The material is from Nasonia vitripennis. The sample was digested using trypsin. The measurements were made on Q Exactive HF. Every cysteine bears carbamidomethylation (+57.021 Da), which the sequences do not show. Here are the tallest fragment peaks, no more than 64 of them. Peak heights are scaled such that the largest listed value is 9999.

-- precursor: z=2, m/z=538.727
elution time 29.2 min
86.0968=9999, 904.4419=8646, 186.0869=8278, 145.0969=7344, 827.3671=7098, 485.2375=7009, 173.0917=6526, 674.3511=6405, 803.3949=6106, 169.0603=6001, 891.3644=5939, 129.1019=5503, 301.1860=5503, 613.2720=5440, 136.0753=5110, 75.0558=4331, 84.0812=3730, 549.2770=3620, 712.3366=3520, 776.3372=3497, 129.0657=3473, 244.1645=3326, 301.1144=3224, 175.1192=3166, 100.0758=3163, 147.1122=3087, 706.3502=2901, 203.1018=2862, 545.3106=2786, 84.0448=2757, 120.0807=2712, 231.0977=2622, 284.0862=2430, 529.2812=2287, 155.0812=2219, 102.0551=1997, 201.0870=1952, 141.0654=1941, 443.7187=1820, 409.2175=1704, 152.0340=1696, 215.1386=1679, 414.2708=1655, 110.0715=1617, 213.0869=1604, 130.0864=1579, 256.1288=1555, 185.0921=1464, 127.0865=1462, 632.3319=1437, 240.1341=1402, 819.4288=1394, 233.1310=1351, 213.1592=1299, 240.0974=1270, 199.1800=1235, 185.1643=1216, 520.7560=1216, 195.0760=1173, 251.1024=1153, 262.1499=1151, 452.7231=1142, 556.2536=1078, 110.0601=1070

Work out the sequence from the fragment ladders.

The 2+ precursor at m/z 538.727 corresponds to a neutral mass of 1075.439 Da.

y-ion ladder, read starting at the C-terminus, from H2O plus a proton (19.018):
y1 175.1192: +156.1014 = R
y2 262.1499: +87.0307 = S
y3 409.2175: +147.0676 = F
y4 556.2536: +147.0361 = M(+15.99)
y5 613.2720: +57.0184 = G
y6 776.3372: +163.0652 = Y
y7 891.3644: +115.0272 = D
Between the last y ion and the whole peptide (MH+): 185.08 = a gap that fits A + N, or G + Q (order open)

b series, read from the N-terminus, starting from a proton (1.007):
b2 186.0869: +185.0796 = a gap that fits A + N, or G + Q (order open)
b3 301.1144: +115.0275 = D

From these steps alone: [185.0796]DYGM[+15.9949]FSR.

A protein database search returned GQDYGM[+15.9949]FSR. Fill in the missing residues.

Gap 185.0796 -> GQ (185.080)
Total: 1075.439 Da calculated, 1075.439 Da from the precursor.

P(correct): 99%
Peak assignments: 175.1192 y1 | 262.1499 y2 | 409.2175 y3 | 556.2536 y4 | 613.2720 y5 | 776.3372 y6 | 891.3644 y7 | 186.0869 b2 | 301.1144 b3 | 549.2770 y5-CH4SO | 712.3366 y6-CH4SO | 827.3671 y7-CH4SO | 169.0603 b2-NH3 | 284.0862 b3-NH3 | 84.0448 imm. Q-NH3 | 120.0807 imm. F | 136.0753 imm. Y
Likely interfering peptide: ATTEEMIGPK [z=2] - 147.1122 y1 | 173.0917 b2 | 244.1645 y2 | 301.1860 y3 | 414.2708 y4 | 545.3106 y5 | 674.3511 y6 | 803.3949 y7 | 904.4419 y8